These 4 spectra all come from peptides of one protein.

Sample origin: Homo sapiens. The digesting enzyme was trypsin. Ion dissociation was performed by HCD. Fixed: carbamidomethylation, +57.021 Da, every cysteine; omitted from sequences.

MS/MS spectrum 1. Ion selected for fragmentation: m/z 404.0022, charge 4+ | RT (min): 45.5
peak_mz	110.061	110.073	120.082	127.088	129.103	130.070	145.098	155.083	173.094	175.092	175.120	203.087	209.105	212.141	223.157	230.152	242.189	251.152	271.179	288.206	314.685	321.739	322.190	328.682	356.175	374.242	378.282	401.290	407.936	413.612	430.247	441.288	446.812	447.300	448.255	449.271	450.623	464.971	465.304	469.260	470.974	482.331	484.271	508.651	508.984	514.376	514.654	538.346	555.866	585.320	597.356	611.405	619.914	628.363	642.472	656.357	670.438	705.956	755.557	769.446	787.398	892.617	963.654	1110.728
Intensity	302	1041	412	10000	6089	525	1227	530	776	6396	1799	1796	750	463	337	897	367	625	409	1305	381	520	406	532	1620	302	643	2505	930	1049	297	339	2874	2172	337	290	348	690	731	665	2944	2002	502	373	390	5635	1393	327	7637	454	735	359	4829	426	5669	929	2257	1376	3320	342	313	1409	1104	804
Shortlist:
  AMATKFAHLKLLLR (prob. 99%)
Fragment assignments:
y1: 175.120
y2: 288.206
y3: 401.290
y4: 514.376
y5: 642.472
y5^2: 321.739
y6: 755.557
y6^2: 378.282
y7: 892.617
y7^2: 446.812
y8: 963.654
y8^2: 482.331
y9: 1110.728
y9^2: 555.866
y10^2: 619.914
y10^3: 413.612
y11^2: 670.438
y12^2: 705.956
y12^3: 470.974
y13^3: 514.654
b2: 203.087
y2-17: 271.179
y10-17^2: 611.405
a2: 175.092
int(AT-28): 145.098
int(AT-18): 155.083
int(AT): 173.094
int(AH): 209.105
int(TK-18): 212.141
int(HL-28): 223.157
int(TK): 230.152
int(LK): 242.189
int(HL): 251.152
int(AHL): 322.190
int(FAH): 356.175
int(FAHL): 469.260
int(KFAH): 484.271
imm H: 110.073
imm F: 120.082

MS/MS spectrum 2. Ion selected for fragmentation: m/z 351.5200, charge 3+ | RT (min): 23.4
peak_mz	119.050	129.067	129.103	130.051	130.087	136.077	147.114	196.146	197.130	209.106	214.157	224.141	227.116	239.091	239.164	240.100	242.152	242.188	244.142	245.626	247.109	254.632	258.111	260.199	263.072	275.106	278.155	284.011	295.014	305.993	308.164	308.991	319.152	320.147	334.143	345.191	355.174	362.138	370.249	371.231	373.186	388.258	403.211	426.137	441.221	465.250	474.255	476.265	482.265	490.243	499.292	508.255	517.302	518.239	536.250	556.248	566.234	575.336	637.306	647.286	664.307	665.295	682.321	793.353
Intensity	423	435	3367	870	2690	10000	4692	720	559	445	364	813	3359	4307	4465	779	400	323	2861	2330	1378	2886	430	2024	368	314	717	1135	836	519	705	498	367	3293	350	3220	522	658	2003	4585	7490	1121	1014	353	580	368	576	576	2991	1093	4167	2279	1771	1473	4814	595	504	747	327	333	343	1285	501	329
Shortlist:
  SREYEQLK (prob. 99%)
Fragment assignments:
y1: 147.114
y2: 260.199
y3: 388.258
y4: 517.302
b2: 244.142
b3: 373.186
b4: 536.250
b5: 665.295
b6: 793.353
y1-18: 129.103
y1-17: 130.087
y2-18: 242.188
y3-18: 370.249
y3-17: 371.231
y4-18: 499.292
y7-18^2: 474.255
b2-17: 227.116
b3-18: 355.174
b4-18: 518.239
b5-18: 647.286
a3: 345.191
a4: 508.255
int(QL-28): 214.157
int(EQ-18): 240.100
int(QL): 242.152
int(EQ): 258.111
imm Y: 136.077

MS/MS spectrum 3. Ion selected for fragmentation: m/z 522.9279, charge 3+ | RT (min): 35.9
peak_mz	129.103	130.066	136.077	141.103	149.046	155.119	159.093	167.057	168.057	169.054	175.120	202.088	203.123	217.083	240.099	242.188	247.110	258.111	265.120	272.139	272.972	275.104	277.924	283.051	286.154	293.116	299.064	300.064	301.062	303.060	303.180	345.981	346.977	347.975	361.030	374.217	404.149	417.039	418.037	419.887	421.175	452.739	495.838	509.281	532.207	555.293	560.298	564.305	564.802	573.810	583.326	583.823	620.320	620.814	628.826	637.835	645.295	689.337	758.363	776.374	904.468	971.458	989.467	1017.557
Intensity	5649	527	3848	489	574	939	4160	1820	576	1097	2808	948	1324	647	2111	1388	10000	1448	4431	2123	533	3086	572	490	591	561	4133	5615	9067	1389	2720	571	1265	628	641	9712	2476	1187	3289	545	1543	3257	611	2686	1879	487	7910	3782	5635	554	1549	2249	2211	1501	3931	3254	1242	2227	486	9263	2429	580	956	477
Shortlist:
  EYEQLKSEWAQR (prob. 99%)
Fragment assignments:
y1: 175.120
y2: 303.180
y3: 374.217
y4: 560.298
y5: 689.337
y6: 776.374
y7: 904.468
y7^2: 452.739
y8: 1017.557
y8^2: 509.281
y10^2: 637.835
b2: 293.116
y2-17: 286.154
y4-17^2: 272.139
y6-18: 758.363
y9-18^2: 564.305
y9-17^2: 564.802
y10-18^2: 628.826
b2-18: 275.104
b3-18: 404.149
b4-18: 532.207
b5-18: 645.295
b8-18: 989.467
a2: 265.120
int(SE): 217.083
int(EQ-18): 240.099
int(LK): 242.188
int(EQ): 258.111
int(YEQ): 421.175
imm Y: 136.077
imm W: 159.093

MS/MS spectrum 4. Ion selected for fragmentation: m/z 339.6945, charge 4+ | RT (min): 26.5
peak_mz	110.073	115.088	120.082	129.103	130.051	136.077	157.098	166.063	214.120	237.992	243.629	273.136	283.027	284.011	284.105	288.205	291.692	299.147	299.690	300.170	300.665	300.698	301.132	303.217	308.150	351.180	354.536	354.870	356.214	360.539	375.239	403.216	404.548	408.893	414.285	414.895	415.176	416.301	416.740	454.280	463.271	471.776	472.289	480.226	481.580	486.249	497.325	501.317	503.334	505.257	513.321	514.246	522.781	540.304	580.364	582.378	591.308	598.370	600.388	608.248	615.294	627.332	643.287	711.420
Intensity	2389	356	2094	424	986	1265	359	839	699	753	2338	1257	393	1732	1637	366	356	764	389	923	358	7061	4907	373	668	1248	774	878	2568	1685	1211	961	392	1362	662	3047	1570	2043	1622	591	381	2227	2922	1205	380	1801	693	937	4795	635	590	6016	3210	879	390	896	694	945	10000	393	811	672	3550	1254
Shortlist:
  IYHGGVEPSLRK (prob. 99%)
Fragment assignments:
y2: 303.217
y3: 416.301
y4: 503.334
y5: 600.388
y5^2: 300.698
y9^2: 471.776
y10^2: 540.304
y10^3: 360.539
y11^3: 414.895
b6: 627.332
y1-18: 129.103
y5-18: 582.378
y5-18^2: 291.692
y6-18: 711.420
y6-18^2: 356.214
int(GV): 157.098
int(GGV): 214.120
int(YH-28): 273.136
int(YH): 301.132
int(HGGV): 351.180
int(YHGG): 415.176
int(PSLR): 454.280
imm H: 110.073
imm Y: 136.077

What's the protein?
TBC1 domain family member 25 (TBC1D25, Q3MII6).

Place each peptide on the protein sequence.
IYHGGVEPSLRK (224-235), SREYEQLK (262-269), EYEQLKSEWAQR (264-275), AMATKFAHLKLLLR (372-385).

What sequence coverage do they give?
Coverage 6% (40/688 residues).